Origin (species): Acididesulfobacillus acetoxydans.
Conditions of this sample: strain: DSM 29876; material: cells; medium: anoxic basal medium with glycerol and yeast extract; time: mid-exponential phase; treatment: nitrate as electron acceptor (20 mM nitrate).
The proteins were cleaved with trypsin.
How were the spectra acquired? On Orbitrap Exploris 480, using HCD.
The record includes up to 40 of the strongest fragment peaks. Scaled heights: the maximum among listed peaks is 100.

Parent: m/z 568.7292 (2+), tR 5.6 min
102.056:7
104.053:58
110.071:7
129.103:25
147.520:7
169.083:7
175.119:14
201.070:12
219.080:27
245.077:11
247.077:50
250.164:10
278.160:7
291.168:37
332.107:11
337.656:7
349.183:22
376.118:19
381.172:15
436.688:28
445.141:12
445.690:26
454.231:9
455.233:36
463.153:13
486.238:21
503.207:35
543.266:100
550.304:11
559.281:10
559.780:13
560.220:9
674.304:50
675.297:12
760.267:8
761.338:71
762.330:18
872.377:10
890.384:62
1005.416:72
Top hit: MDESMGHSSR, very strong
Modified residues: none | Elemental formula: C42H69N15O18S2 | Calculated mass: 1135.4386 Da | Intensity explained: 77% | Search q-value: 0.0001 | Protein match: DUF4264 domain-containing protein (DEACI_1937, A0A8S0VWV7) | Protein's organism: Acididesulfobacillus acetoxydans | Measured neutral mass: 1135.444 Da
Annotated peaks: {"y5": 543.266, "y9": 1005.416, "y7": 761.338, "y8": 890.384, "immonium M": 104.053, "b2": 247.077, "y6": 674.304, "y9^2": 503.207, "y8-H2O^2": 436.688, "a2": 219.080, "y8^2": 445.690, "y3": 349.183, "y4": 486.238, "b3": 376.118, "y7^2": 381.172, "y1": 175.119, "b4": 463.153, "b4-H2O": 445.141, "internal-DE": 245.077, "internal-DES": 332.107, "y8-H2O": 872.377, "parent-NH3^2": 560.220, "y6^2": 337.656, "immonium H": 110.071, "immonium E": 102.056}